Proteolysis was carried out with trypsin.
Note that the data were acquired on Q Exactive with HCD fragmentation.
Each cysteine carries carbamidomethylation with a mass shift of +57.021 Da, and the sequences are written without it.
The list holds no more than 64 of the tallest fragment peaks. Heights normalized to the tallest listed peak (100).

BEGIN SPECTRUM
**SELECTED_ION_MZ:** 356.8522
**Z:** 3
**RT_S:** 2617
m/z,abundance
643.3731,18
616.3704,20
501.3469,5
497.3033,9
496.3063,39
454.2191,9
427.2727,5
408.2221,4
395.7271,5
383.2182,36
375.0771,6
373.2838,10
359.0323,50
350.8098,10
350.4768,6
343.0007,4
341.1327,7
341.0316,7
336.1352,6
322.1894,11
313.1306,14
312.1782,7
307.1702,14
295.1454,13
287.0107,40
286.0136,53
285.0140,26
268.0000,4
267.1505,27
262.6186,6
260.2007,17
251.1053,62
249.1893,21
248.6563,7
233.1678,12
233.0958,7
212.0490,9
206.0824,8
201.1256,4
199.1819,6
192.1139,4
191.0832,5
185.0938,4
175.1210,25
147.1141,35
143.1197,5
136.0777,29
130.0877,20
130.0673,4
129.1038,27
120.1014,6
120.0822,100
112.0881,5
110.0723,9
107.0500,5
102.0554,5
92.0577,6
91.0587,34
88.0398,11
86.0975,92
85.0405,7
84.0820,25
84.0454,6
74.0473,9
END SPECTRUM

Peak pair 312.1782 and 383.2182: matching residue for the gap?
The residue matching the gap of 71.0400 is alanine (A), residue mass 71.0371.

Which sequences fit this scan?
{"DYFFIAHR": 0.99}

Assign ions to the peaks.
mz,ion
86.0975,imm(L/I)
88.0398,a1
110.0723,imm(H)
112.0881,imm(R-NH3)
120.0822,imm(F)
136.0777,imm(Y)
175.1210,y1
192.1139,y3++
248.6563,y4++
251.1053,a2
267.1505,internal-FF-CO
295.1454,internal-FF
312.1782,y2
322.1894,y5++
383.2182,y3
395.7271,y6++
496.3063,y4
643.3731,y5

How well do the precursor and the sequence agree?
Referenced to the computed m/z of 356.8469, the error is +14.9 ppm.

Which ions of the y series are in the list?
y1, y2, y3, y4, y5 and y6.